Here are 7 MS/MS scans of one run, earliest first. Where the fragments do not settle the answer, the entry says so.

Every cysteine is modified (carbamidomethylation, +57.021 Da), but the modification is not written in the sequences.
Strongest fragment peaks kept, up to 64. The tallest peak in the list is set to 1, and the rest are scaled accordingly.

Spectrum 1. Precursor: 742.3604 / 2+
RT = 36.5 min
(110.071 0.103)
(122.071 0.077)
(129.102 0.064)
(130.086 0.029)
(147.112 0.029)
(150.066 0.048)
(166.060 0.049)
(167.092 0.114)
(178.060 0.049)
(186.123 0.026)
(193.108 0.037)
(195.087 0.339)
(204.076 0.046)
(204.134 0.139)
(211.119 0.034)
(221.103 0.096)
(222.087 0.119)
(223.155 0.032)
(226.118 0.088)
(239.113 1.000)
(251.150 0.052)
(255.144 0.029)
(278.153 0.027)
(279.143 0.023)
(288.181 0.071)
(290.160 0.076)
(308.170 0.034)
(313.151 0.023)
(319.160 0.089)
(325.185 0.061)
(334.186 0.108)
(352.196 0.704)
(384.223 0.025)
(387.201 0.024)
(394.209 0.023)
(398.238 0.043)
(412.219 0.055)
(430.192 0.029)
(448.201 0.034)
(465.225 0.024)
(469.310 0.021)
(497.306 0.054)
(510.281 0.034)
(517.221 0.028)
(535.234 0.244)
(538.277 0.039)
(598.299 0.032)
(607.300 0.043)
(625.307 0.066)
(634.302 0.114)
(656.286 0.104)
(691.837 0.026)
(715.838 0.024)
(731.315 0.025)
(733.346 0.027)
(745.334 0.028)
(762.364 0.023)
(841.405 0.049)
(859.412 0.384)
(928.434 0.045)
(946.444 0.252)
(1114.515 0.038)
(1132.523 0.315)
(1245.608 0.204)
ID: THLWSPQVSEDGK
Certainty: 0.99
Mods: none
Mass error: -2.7 ppm
From protein: PDZ and LIM domain protein 3 (PDLIM3, Q53GG5)
Matched peaks: 147.112 y1, 204.134 y2, 319.160 y3, 448.201 y4, 535.234 y5, 634.302 y6, 762.364 y7, 859.412 y8, 946.444 y9, 1132.523 y10, 1245.608 y11, 691.837 y12++, 239.113 b2, 352.196 b3, 538.277 b4, 625.307 b5, 129.102 y1-H2O, 130.086 y1-NH3, 186.123 y2-H2O, 430.192 y4-H2O, 517.221 y5-H2O, 745.334 y7-NH3, 841.405 y8-H2O, 928.434 y9-H2O, 1114.515 y10-H2O, 221.103 b2-H2O, 334.186 b3-H2O, 607.300 b5-H2O, 211.119 a2, 510.281 a4, 223.155 HL-CO internal, 226.118 PQ internal, 251.150 HL internal, 313.151 SPQ internal, 325.185 PQV internal, 387.201 LWS internal, 412.219 SPQV internal, 656.286 PQVSED internal, 110.071 immonium H

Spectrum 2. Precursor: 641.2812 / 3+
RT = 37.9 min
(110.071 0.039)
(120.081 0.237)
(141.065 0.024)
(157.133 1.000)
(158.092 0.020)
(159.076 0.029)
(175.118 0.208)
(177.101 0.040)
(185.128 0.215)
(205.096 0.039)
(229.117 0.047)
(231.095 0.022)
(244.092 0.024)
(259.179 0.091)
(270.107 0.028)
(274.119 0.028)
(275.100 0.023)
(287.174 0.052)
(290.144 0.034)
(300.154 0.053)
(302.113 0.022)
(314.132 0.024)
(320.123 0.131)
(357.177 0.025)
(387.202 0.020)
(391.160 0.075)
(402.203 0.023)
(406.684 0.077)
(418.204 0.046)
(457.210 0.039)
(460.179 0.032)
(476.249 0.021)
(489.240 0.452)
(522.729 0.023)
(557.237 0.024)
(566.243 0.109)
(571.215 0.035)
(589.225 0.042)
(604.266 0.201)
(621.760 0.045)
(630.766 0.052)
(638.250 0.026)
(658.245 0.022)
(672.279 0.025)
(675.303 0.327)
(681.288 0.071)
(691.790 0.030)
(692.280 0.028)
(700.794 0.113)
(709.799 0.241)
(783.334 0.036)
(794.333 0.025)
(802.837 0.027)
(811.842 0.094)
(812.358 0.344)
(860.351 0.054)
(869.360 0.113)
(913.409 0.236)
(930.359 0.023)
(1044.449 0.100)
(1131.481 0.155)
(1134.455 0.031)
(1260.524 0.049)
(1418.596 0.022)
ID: AIDGFGTESMTHADAQDR
Certainty: 0.99
Mods: none
Mass error: -2.8 ppm
From protein: PDZ and LIM domain protein 3 (PDLIM3, Q53GG5)
Matched peaks: 175.118 y1, 290.144 y2, 418.204 y3, 489.240 y4, 604.266 y5, 675.303 y6, 812.358 y7, 406.684 y7++, 913.409 y8, 457.210 y8++, 1044.449 y9, 522.729 y9++, 1131.481 y10, 566.243 y10++, 1260.524 y11, 630.766 y11++, 681.288 y12++, 1418.596 y13, 709.799 y13++, 783.334 y14++, 811.842 y15++, 869.360 y16++, 185.128 b2, 300.154 b3, 357.177 b4, 158.092 y1-NH3, 557.237 y10-H2O++, 621.760 y11-H2O++, 672.279 y12-H2O++, 700.794 y13-H2O++, 802.837 y15-H2O++, 860.351 y16-H2O++, 157.133 a2, 141.065 GT-H2O internal, 159.076 GT internal, 177.101 GF-CO internal, 205.096 GF internal, 229.117 ID internal, 231.095 TE internal, 244.092 QD internal, 320.123 DGF internal, 110.071 immonium H, 120.081 immonium F

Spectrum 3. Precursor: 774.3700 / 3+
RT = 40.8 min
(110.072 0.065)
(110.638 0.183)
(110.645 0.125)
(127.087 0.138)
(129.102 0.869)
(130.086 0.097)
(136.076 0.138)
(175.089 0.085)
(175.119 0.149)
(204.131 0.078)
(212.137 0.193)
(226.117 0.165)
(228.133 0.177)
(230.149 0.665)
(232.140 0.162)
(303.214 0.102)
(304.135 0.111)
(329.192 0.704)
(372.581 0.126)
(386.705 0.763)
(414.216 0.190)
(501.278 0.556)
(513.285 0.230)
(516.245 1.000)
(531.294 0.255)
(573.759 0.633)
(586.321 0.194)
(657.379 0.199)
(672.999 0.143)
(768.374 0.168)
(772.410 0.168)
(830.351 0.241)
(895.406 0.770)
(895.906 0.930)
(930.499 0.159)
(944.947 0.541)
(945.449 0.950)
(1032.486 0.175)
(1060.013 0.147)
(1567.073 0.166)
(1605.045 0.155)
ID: [Acetyl]-SFRVLQGMVDDGSDDRPAGTR
Certainty: 0.90
Mods: acetylation on the N-terminus
Mass error: +0.7 ppm
From protein: PDZ and LIM domain protein 3 (PDLIM3, Q53GG5)
Matched peaks: 175.119 y1, 501.278 y5, 657.379 y6, 329.192 y6++, 772.410 y7, 386.705 y7++, 516.245 y10++, 573.759 y11++, 895.406 y17++, 944.947 y18++, 830.351 y16-NH3++, 768.374 precursor-H2O+++, 226.117 PAG internal, 895.906 y17++ isotope, 945.449 y18++ isotope

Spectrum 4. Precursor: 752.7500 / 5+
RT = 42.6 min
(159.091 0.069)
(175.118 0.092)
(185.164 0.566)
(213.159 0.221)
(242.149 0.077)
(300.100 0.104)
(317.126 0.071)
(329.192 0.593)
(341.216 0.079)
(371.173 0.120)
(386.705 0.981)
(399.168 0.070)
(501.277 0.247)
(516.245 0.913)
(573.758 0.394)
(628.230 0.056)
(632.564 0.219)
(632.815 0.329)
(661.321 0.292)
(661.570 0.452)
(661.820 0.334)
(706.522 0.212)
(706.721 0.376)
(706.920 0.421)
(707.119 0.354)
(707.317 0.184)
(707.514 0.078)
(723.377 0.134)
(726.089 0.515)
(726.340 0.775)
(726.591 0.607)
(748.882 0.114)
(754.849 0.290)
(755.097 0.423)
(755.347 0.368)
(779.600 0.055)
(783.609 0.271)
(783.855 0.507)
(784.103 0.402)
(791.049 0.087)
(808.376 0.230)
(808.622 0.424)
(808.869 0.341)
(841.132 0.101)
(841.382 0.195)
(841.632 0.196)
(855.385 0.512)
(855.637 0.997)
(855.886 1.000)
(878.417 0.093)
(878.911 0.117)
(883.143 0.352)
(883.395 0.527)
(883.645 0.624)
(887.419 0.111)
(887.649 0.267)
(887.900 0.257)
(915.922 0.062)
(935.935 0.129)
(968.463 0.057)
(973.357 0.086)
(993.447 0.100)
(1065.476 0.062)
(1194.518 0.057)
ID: DNRNEPTQPRQSGSFRVLQ[Deamidated]GMVDDGSDDRPAGTR
Certainty: 0.15
Alternatives: DNRNEPTQPRQSGSFRVLQGMVDDGSDDRPAGTR at M+1 (0.10); DN[Deamidated]RNEPTQPRQSGSFRVLQGMVDDGSDDRPAGTR (0.10); DNRN[Deamidated]EPTQPRQSGSFRVLQGMVDDGSDDRPAGTR (0.10)
Matched peaks for the leading candidate: 175.118 y1, 501.277 y5, 329.192 y6++, 386.705 y7++, 516.245 y10++, 573.758 y11++

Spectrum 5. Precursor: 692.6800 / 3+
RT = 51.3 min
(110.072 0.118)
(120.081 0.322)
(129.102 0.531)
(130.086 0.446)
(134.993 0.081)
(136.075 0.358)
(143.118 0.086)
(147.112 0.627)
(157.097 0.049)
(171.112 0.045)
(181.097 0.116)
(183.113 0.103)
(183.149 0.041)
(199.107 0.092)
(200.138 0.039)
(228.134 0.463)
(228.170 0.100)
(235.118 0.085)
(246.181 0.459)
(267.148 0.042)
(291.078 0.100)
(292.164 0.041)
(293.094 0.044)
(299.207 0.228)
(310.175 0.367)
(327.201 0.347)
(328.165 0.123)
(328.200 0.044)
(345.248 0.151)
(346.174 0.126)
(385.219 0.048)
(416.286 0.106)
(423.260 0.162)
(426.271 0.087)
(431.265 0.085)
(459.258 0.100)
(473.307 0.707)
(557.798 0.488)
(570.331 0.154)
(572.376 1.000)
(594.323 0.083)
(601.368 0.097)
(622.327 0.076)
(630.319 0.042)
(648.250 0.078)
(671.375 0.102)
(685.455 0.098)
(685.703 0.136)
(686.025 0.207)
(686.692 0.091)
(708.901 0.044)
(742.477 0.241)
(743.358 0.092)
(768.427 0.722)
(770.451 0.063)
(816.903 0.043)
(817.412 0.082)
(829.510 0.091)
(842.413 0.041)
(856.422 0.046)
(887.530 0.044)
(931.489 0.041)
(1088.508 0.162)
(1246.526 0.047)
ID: Q[Deamidated]RMPLCDKCGSGIVGAVVK
Certainty: 0.60
Alternatives: QRMPLCDKCGSGIVGAVVK at M+1 (0.35)
From protein: PDZ and LIM domain protein 3 (PDLIM3, Q53GG5)
Matched peaks for the leading candidate: 147.112 y1, 246.181 y2, 345.248 y3, 416.286 y4, 473.307 y5, 572.376 y6, 685.455 y7, 742.477 y8, 829.510 y9, 129.102 y1-H2O, 130.086 y1-NH3, 228.170 y2-H2O, 228.134 VGA internal, 327.201 GIVG internal

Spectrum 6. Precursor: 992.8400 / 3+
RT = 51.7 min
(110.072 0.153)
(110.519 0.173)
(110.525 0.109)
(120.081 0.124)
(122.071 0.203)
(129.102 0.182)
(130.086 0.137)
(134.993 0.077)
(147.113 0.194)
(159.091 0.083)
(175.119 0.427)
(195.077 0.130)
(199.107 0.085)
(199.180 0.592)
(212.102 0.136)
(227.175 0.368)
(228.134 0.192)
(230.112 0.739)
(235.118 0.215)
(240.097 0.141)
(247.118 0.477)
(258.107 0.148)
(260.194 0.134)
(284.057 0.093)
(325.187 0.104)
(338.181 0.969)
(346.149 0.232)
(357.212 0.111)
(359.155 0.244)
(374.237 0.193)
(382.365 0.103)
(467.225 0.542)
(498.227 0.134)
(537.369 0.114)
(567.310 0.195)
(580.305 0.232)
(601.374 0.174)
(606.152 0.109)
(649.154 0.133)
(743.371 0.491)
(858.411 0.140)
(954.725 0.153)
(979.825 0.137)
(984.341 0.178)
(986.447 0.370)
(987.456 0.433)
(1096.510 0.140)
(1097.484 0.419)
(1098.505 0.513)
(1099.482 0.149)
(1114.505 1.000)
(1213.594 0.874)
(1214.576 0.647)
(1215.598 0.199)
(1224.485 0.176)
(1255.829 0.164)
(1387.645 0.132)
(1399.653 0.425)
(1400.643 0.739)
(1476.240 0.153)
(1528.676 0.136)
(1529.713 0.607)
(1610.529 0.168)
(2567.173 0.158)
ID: [Acetyl]-DSVFAHPRKLLTQDLVQENYLEYR
Certainty: 0.90
Mods: acetylation on the N-terminus
Mass error: -5.4 ppm
From protein: Melanoma-associated antigen 12 (MAGEA12, P43365)
Matched peaks: 175.119 y1, 338.181 y2, 467.225 y3, 580.305 y4, 743.371 y5, 986.447 y7, 1114.505 y8, 1213.594 y9, 1096.510 y8-H2O, 1097.484 y8-NH3, 110.072 immonium H, 120.081 immonium F, 987.456 y7 isotope

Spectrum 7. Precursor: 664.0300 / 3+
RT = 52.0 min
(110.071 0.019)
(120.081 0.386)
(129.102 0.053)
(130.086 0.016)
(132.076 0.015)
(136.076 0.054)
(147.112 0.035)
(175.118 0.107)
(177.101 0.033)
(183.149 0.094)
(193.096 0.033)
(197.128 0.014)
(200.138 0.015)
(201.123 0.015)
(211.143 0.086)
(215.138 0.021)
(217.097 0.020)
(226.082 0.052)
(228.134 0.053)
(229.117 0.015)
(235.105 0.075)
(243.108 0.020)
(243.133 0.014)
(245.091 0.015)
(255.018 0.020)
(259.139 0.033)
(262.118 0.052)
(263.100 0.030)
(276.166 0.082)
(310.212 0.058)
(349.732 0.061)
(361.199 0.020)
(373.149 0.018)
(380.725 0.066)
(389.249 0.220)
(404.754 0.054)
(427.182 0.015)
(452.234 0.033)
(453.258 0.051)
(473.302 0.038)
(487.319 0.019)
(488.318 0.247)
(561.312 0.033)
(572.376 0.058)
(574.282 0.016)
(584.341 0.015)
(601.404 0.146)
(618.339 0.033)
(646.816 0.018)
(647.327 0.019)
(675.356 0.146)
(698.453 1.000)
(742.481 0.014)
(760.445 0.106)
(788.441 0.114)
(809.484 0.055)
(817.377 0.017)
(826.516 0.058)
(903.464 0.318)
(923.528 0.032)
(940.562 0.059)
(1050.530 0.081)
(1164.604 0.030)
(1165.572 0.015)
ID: GFRLSGGIDFNQPLVITR
Certainty: 0.99
Mods: none
Mass error: -5.7 ppm
From protein: PDZ and LIM domain protein 3 (PDLIM3, Q53GG5)
Matched peaks: 175.118 y1, 276.166 y2, 389.249 y3, 488.318 y4, 601.404 y5, 698.453 y6, 349.732 y6++, 826.516 y7, 940.562 y8, 361.199 b3, 561.312 b5, 618.339 b6, 675.356 b7, 788.441 b8, 903.464 b9, 452.234 b9++, 1050.530 b10, 646.816 b12++, 259.139 y2-NH3, 809.484 y7-NH3, 404.754 y7-H2O++, 923.528 y8-NH3, 574.282 b11-NH3++, 177.101 a2, 760.445 a8, 183.149 PL-CO internal, 197.128 IT-H2O internal, 201.123 LS internal, 211.143 PL internal, 215.138 IT internal, 228.134 GGI internal, 229.117 ID internal, 235.105 DF-CO internal, 243.108 NQ internal, 262.118 FN internal, 263.100 DF internal, 310.212 PLV internal, 120.081 immonium F

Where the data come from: Source species: Homo sapiens. Frag. method: HCD.